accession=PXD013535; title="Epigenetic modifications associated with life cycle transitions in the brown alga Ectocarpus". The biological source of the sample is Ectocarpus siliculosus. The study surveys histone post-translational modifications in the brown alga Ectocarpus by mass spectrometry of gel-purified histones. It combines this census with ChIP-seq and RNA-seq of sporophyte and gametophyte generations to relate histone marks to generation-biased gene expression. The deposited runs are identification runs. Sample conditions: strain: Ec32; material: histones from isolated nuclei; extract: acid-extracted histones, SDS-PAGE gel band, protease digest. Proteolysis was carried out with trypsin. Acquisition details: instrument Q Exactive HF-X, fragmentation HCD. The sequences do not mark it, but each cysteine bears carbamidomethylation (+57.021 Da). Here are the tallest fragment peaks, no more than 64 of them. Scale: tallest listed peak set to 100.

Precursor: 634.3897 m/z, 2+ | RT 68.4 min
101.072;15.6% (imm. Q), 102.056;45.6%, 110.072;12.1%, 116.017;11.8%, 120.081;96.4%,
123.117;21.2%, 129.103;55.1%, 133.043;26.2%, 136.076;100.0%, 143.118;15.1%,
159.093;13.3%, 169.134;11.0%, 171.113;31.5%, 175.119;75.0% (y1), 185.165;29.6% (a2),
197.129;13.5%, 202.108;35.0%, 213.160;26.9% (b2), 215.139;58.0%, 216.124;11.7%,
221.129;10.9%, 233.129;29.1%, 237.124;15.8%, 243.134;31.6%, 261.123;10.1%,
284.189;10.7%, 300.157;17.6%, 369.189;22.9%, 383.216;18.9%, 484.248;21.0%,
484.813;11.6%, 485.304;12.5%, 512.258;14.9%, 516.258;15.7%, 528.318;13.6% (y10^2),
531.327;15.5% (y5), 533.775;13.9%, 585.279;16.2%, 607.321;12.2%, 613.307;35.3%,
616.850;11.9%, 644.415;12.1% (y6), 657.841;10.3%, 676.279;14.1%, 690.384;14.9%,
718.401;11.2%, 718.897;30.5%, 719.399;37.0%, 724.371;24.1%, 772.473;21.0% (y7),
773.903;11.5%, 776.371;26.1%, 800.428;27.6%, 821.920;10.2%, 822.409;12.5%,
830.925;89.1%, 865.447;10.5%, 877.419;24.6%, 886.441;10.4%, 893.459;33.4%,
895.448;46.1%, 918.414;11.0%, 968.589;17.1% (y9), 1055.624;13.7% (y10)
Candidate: VLSPVQLAAITR
Posterior probability: 0.90
Theoretical neutral mass: 1266.7660 Da | Error: -0.9 ppm | Explained intensity: 15% | Backbone bonds with an ion: 6 of 11 | Taxon: Ectocarpus siliculosus